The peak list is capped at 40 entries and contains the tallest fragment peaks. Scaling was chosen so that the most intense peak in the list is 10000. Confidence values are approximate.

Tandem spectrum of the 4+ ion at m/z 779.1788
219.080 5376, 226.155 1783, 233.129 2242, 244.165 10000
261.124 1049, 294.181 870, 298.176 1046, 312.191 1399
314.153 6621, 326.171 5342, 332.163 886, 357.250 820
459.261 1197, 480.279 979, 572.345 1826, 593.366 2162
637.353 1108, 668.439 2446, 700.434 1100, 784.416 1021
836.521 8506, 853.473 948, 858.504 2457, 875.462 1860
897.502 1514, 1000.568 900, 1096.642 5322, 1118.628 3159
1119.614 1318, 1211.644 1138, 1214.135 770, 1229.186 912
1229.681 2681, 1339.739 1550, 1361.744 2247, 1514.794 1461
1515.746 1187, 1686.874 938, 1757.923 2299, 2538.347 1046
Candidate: MSIPDIPTLFLKPATALADPYPAPTIIPK with a sodium ion in place of a proton (+21.982 Da) (unlocalised) (prob. 0.40); alternatively another sequence or form (prob. 0.60)
Peak annotations: b2 (219.080) | y2-H2O (226.155) | int PY-CO (233.129) | y2 (244.165) | int PY (261.124) | int IPT-H2O (294.181) | int SIP (298.176) | int IPT (312.191) | b3-H2O (314.153) | int IPD (326.171) | b3 (332.163) | y3 (357.250) | int PTLF (459.261) | int PAPTI (480.279) | int PTLFL (572.345) | int PAPTII (593.366) | int PDIPTL (637.353) | y6 (668.439) | int PTLFLK (700.434) | y8 (836.521) | y10 (1096.642) | y23^2 (1229.186) | b12-NH3 (1339.739) | y17 (1757.923)

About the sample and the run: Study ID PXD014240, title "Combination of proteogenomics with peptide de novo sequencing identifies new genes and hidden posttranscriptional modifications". Origin (species): Sordaria macrospora. Conditions of this sample: strain: R19027 (wild type); genotype: wild type; genome: PRJNA391581; material: mycelium; time: 7 days; medium: BMM liquid medium; method: trypsin digestion, pH 8. Proteins were proteolysed with trypsin.